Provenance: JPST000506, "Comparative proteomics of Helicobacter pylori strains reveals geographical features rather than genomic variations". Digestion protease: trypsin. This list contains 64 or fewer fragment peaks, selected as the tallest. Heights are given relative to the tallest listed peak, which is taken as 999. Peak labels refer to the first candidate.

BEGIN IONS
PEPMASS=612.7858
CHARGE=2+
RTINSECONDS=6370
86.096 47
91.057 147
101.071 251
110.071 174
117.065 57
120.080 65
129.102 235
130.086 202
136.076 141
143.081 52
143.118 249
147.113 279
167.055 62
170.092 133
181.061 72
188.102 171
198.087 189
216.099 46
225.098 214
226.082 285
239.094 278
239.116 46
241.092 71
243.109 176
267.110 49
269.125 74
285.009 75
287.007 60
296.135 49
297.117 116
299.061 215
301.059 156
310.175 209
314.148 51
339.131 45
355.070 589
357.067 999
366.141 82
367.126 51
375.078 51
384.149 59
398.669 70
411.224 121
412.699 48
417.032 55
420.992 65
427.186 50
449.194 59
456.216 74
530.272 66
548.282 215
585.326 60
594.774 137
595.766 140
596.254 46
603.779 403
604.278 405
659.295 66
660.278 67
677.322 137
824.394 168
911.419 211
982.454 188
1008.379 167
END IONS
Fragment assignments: 604.278 = precursor-NH3++, 603.779 = precursor-H2O++, 226.082 = b2-NH3, 147.113 = y1, 101.071 = a1, 129.102 = y1-H2O, 548.282 = y4, 225.098 = b2-H2O, 911.419 = y7, 310.175 = y2, 130.086 = y1-NH3, 982.454 = y8, 243.109 = b2, 110.071 = H immonium, 824.394 = y6, 136.076 = Y immonium, 677.322 = y5, 411.224 = y3, 297.117 = b3-NH3, 456.216 = y7++, 398.669 = b7-H2O++, 530.272 = y4-H2O, 120.080 = F immonium, 384.149 = b4-NH3, 449.194 = b8-H2O++, 314.148 = b3, 296.135 = b3-H2O, 267.110 = internal EH, 412.699 = y6++, 239.116 = internal HT
Suggested sequence: QNASFEHTYK (high, 99%)
Calculated monoisotopic mass: 1223.5571 Da | Precursor error: -0.0 ppm | Matched intensity: 50% | Backbone bonds with an ion: 8 of 9 | Protein: Fe(2+) transporter FeoB (feoB, O25396) | Residues: 206-215 | Species: Helicobacter pylori | Neutral mass: 1223.557 Da | Order not shown by the fragments: Q1-N2